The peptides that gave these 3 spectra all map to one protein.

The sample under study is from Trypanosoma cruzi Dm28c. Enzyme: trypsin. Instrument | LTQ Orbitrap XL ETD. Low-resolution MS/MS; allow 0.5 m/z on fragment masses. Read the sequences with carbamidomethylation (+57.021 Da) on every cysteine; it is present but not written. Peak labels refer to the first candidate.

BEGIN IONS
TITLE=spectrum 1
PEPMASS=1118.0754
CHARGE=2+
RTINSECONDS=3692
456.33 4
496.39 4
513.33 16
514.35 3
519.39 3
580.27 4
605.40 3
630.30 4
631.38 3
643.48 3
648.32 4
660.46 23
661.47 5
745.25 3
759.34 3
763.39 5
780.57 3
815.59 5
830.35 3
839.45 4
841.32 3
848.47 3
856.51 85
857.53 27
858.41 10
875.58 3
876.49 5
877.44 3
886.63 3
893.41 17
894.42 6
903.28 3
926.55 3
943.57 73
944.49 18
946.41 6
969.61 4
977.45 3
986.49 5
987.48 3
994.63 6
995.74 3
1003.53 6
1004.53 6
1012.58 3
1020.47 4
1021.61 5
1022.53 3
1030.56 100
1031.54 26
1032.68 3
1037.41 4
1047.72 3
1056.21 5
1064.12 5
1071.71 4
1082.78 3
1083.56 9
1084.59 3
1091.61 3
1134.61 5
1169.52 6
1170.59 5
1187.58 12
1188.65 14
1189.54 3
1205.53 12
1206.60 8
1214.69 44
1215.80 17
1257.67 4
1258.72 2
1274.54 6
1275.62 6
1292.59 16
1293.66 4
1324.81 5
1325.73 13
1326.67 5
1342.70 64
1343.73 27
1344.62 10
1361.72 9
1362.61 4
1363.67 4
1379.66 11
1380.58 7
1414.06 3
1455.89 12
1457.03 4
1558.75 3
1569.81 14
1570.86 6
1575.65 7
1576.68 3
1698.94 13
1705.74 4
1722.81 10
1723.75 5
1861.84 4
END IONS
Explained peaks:
- y4, 456.33
- y5 +G, 513.33
- y6 +F, 660.46
- y7 +V, 759.34
- y8 +P, 856.51
- y9 +S, 943.57
- y10 +S, 1030.56
- y12 +LA, 1214.69
- y13 +Q, 1342.70
- y14 +I, 1455.89
- y15 +N, 1569.81
- y16 +E, 1698.94
- b9, 893.41
- b11 +QL, 1134.61
- b12 +A, 1205.53
- b13 +S, 1292.59
- b14 +S, 1379.66
- b17 +PVF, 1722.81
- y8-NH3, 839.45
- y9-NH3, 926.55
- y10-H2O, 1012.58
- y11-H2O, 1083.56
- y13-H2O, 1324.81
- y13-NH3, 1325.73
- b7-H2O, 648.32
- b8-NH3, 763.39
- b9-NH3, 876.49
- b10-H2O, 1003.53
- b12-H2O, 1187.58
- b12-NH3, 1188.65
- b13-H2O, 1274.54
- b13-NH3, 1275.62
- b14-H2O, 1361.72
- b16-NH3, 1558.75
- b17-NH3, 1705.74
- y5 iso1, 514.35
- y6 iso1, 661.47
- y8 iso1, 857.53
- b9-NH3 iso1, 877.44
- b9 iso1, 894.42
- y9 iso1, 944.49
- y10 iso1, 1031.54
- b12-NH3 iso1, 1189.54
- b12 iso1, 1206.60
- y12 iso1, 1215.80
- b13 iso1, 1293.66
- y13-NH3 iso1, 1326.67
- y13 iso1, 1343.73
- b14 iso1, 1380.58
- y14 iso1, 1457.03
- y15 iso1, 1570.86
- b17 iso1, 1723.75
Candidate: SSGAAYENIQLASSPVFGPALR, near certain, 99%

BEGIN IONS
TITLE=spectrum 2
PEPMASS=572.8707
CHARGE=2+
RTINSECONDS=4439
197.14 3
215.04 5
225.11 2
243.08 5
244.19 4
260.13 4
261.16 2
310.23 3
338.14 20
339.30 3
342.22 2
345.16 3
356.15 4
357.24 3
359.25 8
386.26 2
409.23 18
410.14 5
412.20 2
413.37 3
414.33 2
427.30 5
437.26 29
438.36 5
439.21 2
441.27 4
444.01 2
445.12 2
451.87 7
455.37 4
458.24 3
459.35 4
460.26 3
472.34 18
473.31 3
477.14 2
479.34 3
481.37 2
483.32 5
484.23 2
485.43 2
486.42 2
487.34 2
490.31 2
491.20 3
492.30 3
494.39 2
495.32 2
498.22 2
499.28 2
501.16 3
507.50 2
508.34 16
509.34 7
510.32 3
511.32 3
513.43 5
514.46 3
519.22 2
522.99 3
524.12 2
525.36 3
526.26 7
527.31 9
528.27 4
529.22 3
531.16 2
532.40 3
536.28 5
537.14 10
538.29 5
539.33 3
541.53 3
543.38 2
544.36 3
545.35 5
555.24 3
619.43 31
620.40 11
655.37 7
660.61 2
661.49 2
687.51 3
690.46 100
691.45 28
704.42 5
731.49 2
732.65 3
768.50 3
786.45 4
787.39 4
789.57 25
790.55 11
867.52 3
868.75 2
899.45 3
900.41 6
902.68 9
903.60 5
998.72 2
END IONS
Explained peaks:
- y2 +LK, 260.13
- y3 +V, 359.25
- y4 +L, 472.34
- y5 +F, 619.43
- y6 +A, 690.46
- y7 +V, 789.57
- y8 +L, 902.68
- b3 +ELL, 356.15
- b5 +VA, 526.26
- b7 +FL, 786.45
- b2-H2O, 225.11
- b3-H2O, 338.14
- b4-H2O, 437.26
- b6-H2O, 655.37
- b7-H2O, 768.50
- b8-H2O, 867.52
- a4, 427.30
- b5-H2O or y9^2, 508.34
- b4-H2O iso1, 438.36
- y4 iso1, 473.31
- y5 iso1, 620.40
- y6 iso1, 691.45
- y7 iso1, 790.55
- y8 iso1, 903.60
Candidate: ELLVAFLVLK, near certain, 99%

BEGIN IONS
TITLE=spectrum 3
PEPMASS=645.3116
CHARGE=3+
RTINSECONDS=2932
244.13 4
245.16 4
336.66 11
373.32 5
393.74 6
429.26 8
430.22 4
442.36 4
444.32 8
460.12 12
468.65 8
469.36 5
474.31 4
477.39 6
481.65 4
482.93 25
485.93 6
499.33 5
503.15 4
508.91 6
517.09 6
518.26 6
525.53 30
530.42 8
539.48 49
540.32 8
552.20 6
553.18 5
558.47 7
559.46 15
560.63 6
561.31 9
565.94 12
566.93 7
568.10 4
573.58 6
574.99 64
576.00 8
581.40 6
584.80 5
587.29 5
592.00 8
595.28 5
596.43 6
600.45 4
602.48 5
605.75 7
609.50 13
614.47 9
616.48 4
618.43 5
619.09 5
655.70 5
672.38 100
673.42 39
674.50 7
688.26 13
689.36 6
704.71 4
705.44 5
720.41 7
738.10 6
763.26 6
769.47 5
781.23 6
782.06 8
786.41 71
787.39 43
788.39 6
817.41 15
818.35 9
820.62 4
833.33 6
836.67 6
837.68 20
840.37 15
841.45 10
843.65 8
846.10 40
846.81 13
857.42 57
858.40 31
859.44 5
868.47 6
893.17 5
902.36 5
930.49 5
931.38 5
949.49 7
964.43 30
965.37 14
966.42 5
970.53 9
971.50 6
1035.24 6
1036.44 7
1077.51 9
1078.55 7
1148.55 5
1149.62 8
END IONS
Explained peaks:
- y2 +PK, 244.13
- y4 +SE, 460.12
- y6 +PD, 672.38
- y6^2, 336.66
- y7 +N, 786.41
- y8 +A, 857.42
- y8^2, 429.26
- y9 +L, 970.53
- y10^2 +F, 559.46
- b7, 817.41
- b8 +F, 964.43
- b8^2, 482.93
- b9 +L, 1077.51
- b9^2, 539.48
- b10 +A, 1148.55
- b10^2, 574.99
- b15^2, 846.10
- y8-NH3, 840.37
- b10-H2O^2, 565.94
- b6 or y12^2, 688.26
- y6 iso1, 673.42
- y7 iso1, 787.39
- b7 iso1, 818.35
- y8-NH3 iso1, 841.45
- y8 iso1, 858.40
- b8 iso1, 965.37
- y9 iso1, 971.50
- b9 iso1, 1078.55
Candidate: MLKDAEEFLANPDSEPK, near certain, 99%

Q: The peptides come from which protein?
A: Uncharacterized protein (TCDM_08541, V5BGQ4).

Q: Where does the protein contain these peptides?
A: SSGAAYENIQLASSPVFGPALR (76-97), ELLVAFLVLK (126-135), MLKDAEEFLANPDSEPK (262-278).

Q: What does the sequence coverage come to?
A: Residue count: 49 covered of 280 total (18%).